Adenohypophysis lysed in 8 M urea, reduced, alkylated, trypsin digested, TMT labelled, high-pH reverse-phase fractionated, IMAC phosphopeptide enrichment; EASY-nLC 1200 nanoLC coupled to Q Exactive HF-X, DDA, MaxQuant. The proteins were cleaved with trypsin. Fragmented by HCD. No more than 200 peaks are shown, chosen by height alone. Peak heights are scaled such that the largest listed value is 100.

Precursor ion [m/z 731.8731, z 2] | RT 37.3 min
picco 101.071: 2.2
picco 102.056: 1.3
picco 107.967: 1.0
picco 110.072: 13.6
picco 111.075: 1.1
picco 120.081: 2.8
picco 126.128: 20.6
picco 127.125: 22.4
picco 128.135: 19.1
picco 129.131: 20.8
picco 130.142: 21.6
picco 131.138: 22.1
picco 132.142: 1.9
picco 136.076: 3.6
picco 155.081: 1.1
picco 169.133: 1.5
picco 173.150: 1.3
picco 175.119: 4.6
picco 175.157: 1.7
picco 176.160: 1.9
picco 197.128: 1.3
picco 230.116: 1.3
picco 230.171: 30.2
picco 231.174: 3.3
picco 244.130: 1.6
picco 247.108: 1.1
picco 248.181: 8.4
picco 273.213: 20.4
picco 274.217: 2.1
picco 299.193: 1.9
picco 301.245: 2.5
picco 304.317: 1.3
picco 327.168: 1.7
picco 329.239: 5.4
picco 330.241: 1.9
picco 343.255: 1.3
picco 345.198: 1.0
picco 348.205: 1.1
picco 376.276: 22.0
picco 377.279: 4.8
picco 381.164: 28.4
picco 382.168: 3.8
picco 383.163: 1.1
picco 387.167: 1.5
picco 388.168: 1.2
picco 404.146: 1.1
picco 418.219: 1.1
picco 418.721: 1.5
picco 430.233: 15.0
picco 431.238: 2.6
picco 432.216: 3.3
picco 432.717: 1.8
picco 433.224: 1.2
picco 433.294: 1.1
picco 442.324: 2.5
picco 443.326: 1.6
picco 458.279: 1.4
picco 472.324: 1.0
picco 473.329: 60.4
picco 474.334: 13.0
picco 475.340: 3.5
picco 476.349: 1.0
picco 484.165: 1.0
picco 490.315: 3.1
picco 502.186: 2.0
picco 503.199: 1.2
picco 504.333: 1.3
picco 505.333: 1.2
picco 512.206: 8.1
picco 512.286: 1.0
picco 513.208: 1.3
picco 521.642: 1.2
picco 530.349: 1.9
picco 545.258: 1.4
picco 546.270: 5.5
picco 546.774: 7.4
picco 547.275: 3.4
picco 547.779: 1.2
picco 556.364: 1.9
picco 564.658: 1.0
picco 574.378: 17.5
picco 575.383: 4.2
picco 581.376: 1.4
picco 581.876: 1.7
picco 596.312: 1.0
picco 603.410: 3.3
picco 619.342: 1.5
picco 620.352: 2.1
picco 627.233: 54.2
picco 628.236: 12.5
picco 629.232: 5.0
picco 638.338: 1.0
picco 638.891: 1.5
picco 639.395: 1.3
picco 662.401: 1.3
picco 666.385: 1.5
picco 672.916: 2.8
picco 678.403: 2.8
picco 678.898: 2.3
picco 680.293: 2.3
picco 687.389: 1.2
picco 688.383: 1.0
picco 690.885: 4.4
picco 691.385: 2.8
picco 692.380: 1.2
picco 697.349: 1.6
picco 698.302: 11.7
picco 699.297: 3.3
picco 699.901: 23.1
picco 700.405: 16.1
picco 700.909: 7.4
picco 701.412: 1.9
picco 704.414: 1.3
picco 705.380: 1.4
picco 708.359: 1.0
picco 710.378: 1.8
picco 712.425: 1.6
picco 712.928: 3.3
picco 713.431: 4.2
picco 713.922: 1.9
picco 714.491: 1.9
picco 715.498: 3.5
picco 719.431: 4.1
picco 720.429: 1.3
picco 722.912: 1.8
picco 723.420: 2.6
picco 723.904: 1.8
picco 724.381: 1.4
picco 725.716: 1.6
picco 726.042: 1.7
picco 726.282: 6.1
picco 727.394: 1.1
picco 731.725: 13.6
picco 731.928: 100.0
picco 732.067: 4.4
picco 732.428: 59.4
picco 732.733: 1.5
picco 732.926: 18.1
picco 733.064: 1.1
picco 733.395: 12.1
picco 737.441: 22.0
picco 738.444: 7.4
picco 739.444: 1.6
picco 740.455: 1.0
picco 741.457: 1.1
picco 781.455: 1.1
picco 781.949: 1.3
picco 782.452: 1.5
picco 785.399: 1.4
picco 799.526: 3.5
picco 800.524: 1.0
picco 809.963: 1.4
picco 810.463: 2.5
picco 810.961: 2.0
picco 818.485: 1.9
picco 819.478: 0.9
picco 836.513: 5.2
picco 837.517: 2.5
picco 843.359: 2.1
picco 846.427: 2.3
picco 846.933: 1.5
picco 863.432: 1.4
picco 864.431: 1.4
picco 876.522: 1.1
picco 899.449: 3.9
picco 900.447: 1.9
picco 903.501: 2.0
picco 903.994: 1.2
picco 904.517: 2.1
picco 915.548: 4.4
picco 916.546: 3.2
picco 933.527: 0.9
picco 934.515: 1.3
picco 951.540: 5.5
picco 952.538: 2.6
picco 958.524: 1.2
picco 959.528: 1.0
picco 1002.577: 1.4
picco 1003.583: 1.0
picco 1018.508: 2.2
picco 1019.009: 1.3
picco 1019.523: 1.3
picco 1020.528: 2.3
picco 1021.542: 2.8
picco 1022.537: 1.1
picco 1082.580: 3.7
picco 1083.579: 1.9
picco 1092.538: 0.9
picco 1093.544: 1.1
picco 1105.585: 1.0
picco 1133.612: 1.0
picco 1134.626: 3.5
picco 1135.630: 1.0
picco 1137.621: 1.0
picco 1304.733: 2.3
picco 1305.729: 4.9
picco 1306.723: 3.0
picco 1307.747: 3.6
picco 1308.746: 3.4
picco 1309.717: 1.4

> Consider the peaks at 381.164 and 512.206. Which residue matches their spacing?
The residue mass of methionine (M) is 131.040, which matches the gap of 131.042.

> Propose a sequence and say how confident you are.
(+229.16)-C(+47.98)MDVYTPK(+229.16), probability 0.90

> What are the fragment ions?
y1 = 376.276; y2 = 473.329; y3 = 574.378; y4 = 737.441; y5 = 836.513; y6 = 951.540; y7 = 1082.580; b1 = 381.164; b2 = 512.206; b3 = 627.233; y3-H2O = 556.364; y4-H2O = 719.431; y5-NH3 = 819.478; y6-H2O = 933.527; y6-NH3 = 934.515; imm. Y = 136.076; tag ion = 230.171; reporter ion = 126.128; reporter ion = 127.125; reporter ion = 128.135; reporter ion = 129.131; reporter ion = 130.142; reporter ion = 131.138; reporter ion M+1 = 132.142; tag ion M+1 = 231.174; y1 M+1 = 377.279; b1 M+1 = 382.168; y2 M+1 = 474.334; y2 M+2 = 475.340; b2 M+1 = 513.208; y3 M+1 = 575.383; b3 M+1 = 628.236; y4-H2O M+1 = 720.429; y4 M+1 = 738.444; y4 M+2 = 739.444; y5 M+1 = 837.517; y6 M+1 = 952.538; y7 M+1 = 1083.579

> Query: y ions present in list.
y1, y2, y3, y4, y5, y6 and y7.

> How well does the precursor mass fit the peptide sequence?
By calculation the m/z is 731.8697, which means an error of +4.6 ppm.